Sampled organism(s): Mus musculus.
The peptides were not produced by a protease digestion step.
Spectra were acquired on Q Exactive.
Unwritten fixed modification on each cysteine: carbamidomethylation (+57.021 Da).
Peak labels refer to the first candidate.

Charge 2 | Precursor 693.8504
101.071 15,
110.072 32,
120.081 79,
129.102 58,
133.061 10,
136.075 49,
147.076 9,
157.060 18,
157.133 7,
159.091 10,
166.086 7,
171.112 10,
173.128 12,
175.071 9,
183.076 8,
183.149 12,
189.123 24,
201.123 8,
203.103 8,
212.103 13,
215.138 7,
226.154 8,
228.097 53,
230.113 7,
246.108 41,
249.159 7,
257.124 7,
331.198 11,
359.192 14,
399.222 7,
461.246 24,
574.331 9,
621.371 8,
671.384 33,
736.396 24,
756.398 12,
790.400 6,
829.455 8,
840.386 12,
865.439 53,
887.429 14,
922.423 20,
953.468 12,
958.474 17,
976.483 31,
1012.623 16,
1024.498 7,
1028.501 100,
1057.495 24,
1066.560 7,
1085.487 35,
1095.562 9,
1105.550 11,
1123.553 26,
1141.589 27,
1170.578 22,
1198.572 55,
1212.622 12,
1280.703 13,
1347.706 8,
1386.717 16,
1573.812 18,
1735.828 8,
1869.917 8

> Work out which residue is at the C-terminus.
It is glycine (G).

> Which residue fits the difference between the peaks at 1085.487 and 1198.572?
The observed gap, 113.085, agrees with the residue mass of leucine or isoleucine (L/I), 113.084.

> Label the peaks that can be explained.
y2 +LG: 189.123
y5 +RYL: 621.371
y6 +D: 736.396
y7 +E: 865.439
y8 +Y: 1028.501
y9 +L: 1141.589
y10 +A: 1212.622
b2 +SS: 175.071
b3 +A: 246.108
b4 +L: 359.192
b8: 922.423
b9 +Y: 1085.487
b10 +L: 1198.572
y2-18: 171.112
b2-18: 157.060
b3-18: 228.097
a2: 147.076
a4: 331.198
a9: 1057.495
a10: 1170.578
imm(Y): 136.075

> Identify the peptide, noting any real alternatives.
- SSALYEDRYLLG [0.99]

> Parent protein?
Argininosuccinate synthase (Ass1, P16460), residues 79 to 90.

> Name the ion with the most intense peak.
m/z 1028.501 is labelled y8, which refers to the last 8 residues (YEDRYLLG), charge 1+.

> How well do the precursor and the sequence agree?
We calculate m/z 693.8486, so the error is +2.6 ppm.